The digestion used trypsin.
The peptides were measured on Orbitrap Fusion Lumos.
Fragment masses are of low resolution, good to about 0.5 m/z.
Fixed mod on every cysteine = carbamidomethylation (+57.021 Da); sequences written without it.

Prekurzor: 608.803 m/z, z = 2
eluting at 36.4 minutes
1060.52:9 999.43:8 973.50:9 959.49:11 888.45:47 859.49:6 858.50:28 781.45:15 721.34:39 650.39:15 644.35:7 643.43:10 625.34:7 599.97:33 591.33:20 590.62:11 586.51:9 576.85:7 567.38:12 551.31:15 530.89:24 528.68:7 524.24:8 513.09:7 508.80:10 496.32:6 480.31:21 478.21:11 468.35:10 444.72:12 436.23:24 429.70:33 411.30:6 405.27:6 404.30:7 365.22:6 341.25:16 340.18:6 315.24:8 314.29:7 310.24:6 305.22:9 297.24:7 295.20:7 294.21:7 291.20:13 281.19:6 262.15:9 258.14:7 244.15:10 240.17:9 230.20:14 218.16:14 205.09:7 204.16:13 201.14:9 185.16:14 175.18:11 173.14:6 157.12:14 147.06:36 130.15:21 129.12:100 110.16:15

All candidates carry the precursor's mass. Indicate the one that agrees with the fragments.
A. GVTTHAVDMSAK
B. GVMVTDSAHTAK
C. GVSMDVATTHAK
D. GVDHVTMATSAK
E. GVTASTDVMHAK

GVTTHAVDMSAK, choice A.

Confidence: confident, 99%
Ions assigned:
147.06	y1+
218.16	y2+
305.22	y3+
436.23	y4+
551.31	y5+
650.39	y6+
721.34	y7+
858.50	y8+
429.70	y8++
959.49	y9+
480.31	y9++
1060.52	y10+
530.89	y10++
157.12	b2+
258.14	b3+
496.32	b5+
567.38	b6+
781.45	b8+
999.43	b10+
201.14	y2-NH3+
240.17	b3-H2O+
341.25	b4-H2O+
478.21	b5-H2O+
129.12	a2+
230.20	a3+
468.35	a5+
599.97	parent-H2O++
110.16	imm H
859.49	y8+ M+1